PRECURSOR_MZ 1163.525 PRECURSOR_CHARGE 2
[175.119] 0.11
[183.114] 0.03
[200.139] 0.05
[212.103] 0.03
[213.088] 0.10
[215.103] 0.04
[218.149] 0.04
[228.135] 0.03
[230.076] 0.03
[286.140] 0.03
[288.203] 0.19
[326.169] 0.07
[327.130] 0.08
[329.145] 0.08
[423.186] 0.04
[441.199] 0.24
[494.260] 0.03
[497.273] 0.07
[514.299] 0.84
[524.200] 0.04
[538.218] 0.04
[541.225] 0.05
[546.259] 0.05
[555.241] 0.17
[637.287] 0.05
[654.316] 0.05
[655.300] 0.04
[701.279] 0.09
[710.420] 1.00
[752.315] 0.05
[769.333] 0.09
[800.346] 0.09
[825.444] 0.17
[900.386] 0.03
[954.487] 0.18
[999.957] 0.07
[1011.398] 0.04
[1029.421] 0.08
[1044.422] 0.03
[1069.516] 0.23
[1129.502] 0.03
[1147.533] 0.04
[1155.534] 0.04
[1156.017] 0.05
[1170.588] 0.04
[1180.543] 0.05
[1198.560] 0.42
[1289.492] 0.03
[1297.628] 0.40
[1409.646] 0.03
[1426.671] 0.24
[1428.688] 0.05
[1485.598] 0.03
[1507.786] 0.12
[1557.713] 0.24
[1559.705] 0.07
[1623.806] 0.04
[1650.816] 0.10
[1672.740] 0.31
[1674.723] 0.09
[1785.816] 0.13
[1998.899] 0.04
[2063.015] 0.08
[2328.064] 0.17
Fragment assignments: 175.119 y1; 288.203 y2; 514.299 y4; 710.420 y6; 825.444 y7; 954.487 y8; 1069.516 y9; 1198.560 y10; 1297.628 y11; 1426.671 y12; 1557.713 y13; 1672.740 y14; 1785.816 y15; 215.103 b2; 329.145 b3; 541.225 b5; 654.316 b6; 769.333 b7; 900.386 b8; 1029.421 b9; 497.273 y4-NH3; 1180.543 y10-H2O; 1409.646 y12-NH3; 524.200 b5-NH3; 637.287 b6-NH3; 752.315 b7-NH3; 212.103 int(NP); 213.088 int(PD); 230.076 int(DN); 326.169 int(PDL); 327.130 int(DNP); 441.199 int(PDLD); 701.279 int(PDLDME)
Peptide candidates: {"VDNPDLDMEVEDEDPVPEIR": "secure"}
Elemental formula: C97H152N24O40S
Calculated monoisotopic mass: 2325.0318 Da
Explained intensity: 76%
Bonds covered: 15 of 19
Protein: vesicle-fusing ATPase (NEMVEDRAFT_v1g190325, A7SJ61)
Species: Nematostella vectensis
Residues the ladder does not order: V1-D2, P4-D5, P15-V16, P17-E18

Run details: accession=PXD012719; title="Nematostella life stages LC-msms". The sample was prepared from Nematostella vectensis. Digest: trypsin. Measurements were performed with Q Exactive as the instrument. Fragment peaks have been charge-reduced to 1+ wherever their charge could be determined.